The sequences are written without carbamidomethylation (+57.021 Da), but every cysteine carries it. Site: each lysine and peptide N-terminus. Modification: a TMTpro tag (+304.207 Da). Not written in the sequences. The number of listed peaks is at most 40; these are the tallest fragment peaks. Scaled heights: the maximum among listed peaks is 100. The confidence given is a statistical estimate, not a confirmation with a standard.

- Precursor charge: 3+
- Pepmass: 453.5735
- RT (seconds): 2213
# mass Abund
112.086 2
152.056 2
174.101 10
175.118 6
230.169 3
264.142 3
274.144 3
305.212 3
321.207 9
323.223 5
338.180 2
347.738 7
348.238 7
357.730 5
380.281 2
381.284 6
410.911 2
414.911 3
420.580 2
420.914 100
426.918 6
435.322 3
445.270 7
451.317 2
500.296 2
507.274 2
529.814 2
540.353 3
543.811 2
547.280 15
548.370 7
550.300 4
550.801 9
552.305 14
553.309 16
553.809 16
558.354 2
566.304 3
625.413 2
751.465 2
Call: S[Phospho]ALRPSTSR (prob. 99%)
Mods: phosphorylation on S1
Error: -3.9 ppm
Neutral mass: 1357.699 Da
Order taken from the database: S1-R4, P5-S8
Annotation: precursor-H3PO4+++ at 420.914, y5 at 547.280, b2-H3PO4 at 445.270, y1 at 175.118, b4-H3PO4++ at 357.730, whole tag at 305.212, y5++ at 274.144, b8-H3PO4++ at 543.811, b7-H3PO4++ at 500.296, Imm-R-NH3 at 112.086, b3-H3PO4 at 558.354

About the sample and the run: Phosphoproteomics runs (pSer/pThr/pTyr) of TMT-labelled multiplexed samples, acquired in several TMT batches, each fractionated before LC-MS. The sample: fraction: 1. The proteins were cleaved with trypsin. Ions fragmented via HCD.